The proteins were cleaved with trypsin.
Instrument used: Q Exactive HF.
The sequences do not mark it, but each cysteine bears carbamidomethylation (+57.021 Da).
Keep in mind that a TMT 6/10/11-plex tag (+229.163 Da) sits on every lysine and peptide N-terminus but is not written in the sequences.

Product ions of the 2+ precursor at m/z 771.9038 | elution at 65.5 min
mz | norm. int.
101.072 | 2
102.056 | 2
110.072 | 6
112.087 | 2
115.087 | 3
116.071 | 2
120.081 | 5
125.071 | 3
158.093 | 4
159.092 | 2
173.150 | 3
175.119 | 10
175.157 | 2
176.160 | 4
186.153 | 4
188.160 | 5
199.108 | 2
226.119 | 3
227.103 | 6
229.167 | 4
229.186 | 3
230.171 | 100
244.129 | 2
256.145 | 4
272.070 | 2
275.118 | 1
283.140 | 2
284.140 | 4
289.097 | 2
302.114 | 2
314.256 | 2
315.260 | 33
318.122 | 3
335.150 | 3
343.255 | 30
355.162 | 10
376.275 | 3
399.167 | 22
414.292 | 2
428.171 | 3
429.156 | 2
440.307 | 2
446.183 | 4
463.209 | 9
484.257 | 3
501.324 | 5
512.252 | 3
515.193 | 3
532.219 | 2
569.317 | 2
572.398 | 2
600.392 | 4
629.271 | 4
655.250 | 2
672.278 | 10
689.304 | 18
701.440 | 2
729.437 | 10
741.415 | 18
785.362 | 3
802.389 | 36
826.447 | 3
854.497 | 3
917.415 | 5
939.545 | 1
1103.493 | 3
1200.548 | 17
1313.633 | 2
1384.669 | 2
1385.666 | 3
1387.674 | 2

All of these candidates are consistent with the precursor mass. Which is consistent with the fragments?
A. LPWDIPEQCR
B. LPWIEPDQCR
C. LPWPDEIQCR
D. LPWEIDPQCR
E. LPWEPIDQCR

Best fit: A
Matched b and y ions: 12 for A, 8 for B, 8 for C, 8 for D and 8 for E.

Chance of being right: 99%
Annotated peaks: imm. Q at 101.072, imm. E at 102.056, imm. R-NH3 at 112.087, y1-NH3 at 158.093, imm. W at 159.092, y1 at 175.119, PE-CO internal at 199.108, PE internal at 227.103, cleaved tag at 230.171, PW-CO internal at 256.145, PW internal at 284.140, QC internal at 289.097, WD internal at 302.114, a1 at 315.260, y2-NH3 at 318.122, y2 at 335.150, b1 at 343.255, PEQ internal at 355.162, PWD internal at 399.167, b2 at 440.307, y3-NH3 at 446.183, y3 at 463.209, PWDI internal at 512.252, PEQC internal at 515.193, y5-NH3 at 672.278, y5 at 689.304, b4 at 741.415, y6-NH3 at 785.362, y6 at 802.389, b5 at 854.497, y7 at 917.415, y8 at 1103.493, y9 at 1200.548
Probably mixed in: LASVEPQGSEFLGTVHSLGR, charge 3, m/z 771.76; its peaks: b2 at 414.292, b3 at 501.324, y5 at 569.317, b4 at 600.392, b5 at 729.437